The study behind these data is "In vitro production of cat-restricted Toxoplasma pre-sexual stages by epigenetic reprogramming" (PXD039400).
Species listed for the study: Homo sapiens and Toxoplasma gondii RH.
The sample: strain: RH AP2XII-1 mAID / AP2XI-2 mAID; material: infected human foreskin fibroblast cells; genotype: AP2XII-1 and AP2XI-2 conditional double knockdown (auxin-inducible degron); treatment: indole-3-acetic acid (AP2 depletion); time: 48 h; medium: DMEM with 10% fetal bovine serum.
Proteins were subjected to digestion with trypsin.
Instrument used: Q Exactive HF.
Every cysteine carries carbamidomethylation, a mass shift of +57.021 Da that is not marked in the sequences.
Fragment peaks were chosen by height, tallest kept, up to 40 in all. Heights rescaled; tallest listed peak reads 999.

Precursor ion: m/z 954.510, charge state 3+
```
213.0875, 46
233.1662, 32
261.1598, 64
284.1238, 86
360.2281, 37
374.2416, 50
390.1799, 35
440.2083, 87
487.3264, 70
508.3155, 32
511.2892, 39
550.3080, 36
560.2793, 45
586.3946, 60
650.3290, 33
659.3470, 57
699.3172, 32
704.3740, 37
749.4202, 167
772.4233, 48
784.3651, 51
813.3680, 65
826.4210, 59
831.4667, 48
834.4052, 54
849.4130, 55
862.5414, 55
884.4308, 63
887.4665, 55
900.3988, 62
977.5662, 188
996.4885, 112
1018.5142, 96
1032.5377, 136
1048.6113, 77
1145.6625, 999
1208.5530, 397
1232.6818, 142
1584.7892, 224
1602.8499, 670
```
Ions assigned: {"374.24": "y3+ +NLK", "487.33": "y4+ +L", "586.39": "y5+ +V", "862.54": "y7+ +LY", "977.57": "y8+ +D", "1048.61": "y9+ +A", "1145.66": "y10+ +P", "1232.68": "y11+ +S", "1602.85": "y15+", "261.16": "b2+ +LF", "360.23": "b3+ +V", "233.17": "a2+", "213.09": "internal PD", "284.12": "internal APD", "390.18": "internal FGGQ", "511.29": "internal PLTGAA", "659.35": "internal PADLYV"}
Best hit: LFVFGGQPLTGAAPDASSPADLYVLNLK - fairly confident
Modifications: none | Share of listed intensity explained: 58% | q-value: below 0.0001 | Taxon: Toxoplasma gondii | Order taken from the database: L1-F2, F4-A13, P14-S17, L22-Y23, N26-K28